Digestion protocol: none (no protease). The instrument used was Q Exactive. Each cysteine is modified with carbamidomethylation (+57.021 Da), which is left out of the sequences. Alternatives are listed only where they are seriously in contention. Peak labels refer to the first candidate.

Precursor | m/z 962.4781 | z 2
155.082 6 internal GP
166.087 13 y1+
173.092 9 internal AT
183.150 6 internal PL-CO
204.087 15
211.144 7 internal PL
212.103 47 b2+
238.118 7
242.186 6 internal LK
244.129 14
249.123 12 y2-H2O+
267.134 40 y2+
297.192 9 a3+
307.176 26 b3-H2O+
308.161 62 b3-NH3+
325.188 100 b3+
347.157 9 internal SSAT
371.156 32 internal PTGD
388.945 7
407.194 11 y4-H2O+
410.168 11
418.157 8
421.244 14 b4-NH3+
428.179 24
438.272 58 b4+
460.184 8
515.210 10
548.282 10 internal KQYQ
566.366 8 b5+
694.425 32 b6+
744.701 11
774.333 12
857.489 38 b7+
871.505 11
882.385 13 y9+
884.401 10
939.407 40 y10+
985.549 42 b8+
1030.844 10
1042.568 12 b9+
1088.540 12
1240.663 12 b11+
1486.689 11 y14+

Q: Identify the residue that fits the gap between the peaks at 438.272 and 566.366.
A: Between the peaks lies a gap of 128.094, matching lysine (K), for which the residue mass is 128.095.

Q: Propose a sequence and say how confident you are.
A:
- NPLLKQYQGPTGDSSATF - confident, 99%